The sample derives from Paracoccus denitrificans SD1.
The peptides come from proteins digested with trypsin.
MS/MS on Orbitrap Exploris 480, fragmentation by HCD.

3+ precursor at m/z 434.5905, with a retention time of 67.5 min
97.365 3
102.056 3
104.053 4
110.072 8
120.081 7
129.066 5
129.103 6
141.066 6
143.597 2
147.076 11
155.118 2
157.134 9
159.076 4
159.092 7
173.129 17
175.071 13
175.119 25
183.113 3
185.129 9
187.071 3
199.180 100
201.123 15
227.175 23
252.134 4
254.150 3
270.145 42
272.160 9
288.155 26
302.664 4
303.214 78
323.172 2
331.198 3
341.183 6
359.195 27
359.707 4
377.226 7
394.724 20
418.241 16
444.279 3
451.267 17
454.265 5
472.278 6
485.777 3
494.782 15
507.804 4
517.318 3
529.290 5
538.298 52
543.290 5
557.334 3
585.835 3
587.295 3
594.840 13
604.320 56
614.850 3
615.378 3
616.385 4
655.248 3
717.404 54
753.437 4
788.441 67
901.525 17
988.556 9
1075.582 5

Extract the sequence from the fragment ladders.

Since the precursor at m/z 434.5905 has charge 3+, its neutral mass is 1300.750 Da.

Reading the y ions from the C-terminus, with water plus a proton (19.018) as the start:
y1 175.119: +156.101 = R
y2 303.214: +128.095 = K
y3 418.241: +115.027 = D
y4 604.320: +186.079 = W
y5 717.404: +113.084 = L/I
y6 788.441: +71.037 = A
y7 901.525: +113.084 = L/I
y8 988.556: +87.031 = S
y9 1075.582: +87.026 = S
What is left from the last y ion to MH+: 226.17 = possibly L/I + L/I

Combined: {226.17}SSLALWDKR. These steps give only the mass of each gap. L = Leu or Ile.

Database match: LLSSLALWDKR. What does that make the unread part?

LL weighs 226.168, for the gap of 226.17.
Calculated mass 1300.750 Da; observed 1300.750 Da.

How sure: 0.99
Peak labels:
* 199.180 = a2+
* 303.214 = y2+
* 788.441 = y6+
* 604.320 = y4+
* 717.404 = y5+
* 538.298 = y9++
* 270.145 = LSS-H2O internal
* 359.195 = SSLA internal
* 288.155 = LSS internal
* 175.119 = y1+
* 227.175 = b2+
* 394.724 = y6++
* 173.129 = LS-CO internal
* 451.267 = y7++
* 901.525 = y7+
* 418.241 = y3+
* 201.123 = LS internal
* 494.782 = y8++
* 594.840 = y10++
* 175.071 = SS internal
* 147.076 = SS-CO internal
* 157.134 = LA-CO internal
* 185.129 = LA internal
* 272.160 = SLA internal
* 988.556 = y8+
* 159.092 = Imm-W
* 543.290 = LWDK internal
* 1075.582 = y9+
* 529.290 = y9-H2O++
* 302.664 = y4++
* 585.835 = y10-H2O++
* 183.113 = LS-H2O internal
* 254.150 = SLA-H2O internal
* 587.295 = y4-NH3+
* 485.777 = y8-H2O++
* 143.597 = y2-NH3++